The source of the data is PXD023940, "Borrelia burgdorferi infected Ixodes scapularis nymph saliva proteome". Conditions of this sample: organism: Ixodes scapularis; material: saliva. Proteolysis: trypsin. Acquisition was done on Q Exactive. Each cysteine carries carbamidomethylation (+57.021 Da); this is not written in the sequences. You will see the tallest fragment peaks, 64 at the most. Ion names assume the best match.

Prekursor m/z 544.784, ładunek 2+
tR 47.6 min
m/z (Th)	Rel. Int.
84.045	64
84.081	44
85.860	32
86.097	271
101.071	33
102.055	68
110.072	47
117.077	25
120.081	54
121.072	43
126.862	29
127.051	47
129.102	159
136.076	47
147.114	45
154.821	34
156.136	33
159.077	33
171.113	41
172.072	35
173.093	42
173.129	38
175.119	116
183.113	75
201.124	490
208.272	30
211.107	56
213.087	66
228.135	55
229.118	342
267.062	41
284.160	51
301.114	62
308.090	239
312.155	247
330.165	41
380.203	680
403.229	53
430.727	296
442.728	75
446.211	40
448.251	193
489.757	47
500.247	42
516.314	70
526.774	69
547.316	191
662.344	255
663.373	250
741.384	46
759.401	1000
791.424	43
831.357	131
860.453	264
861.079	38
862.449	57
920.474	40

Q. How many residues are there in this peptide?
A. 10 residues in total.

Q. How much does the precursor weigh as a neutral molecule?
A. Multiplying (m/z − 1.00728) by 2 gives a neutral mass of 1087.553 Da.

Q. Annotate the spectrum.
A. y1 (175.119), y4 (448.251), y5 (547.316), y6 (662.344), y7 (759.401), y7++ (380.203), y8 (860.453), y8++ (430.727), b2 (229.118), b3 (330.165), y7-H2O (741.384), b2-H2O (211.107), b3-H2O (312.155), a1 (102.055), a2 (201.124), int PD (213.087), imm E-H2O (84.045)

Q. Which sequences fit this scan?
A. EVTPDVSSVR - near certain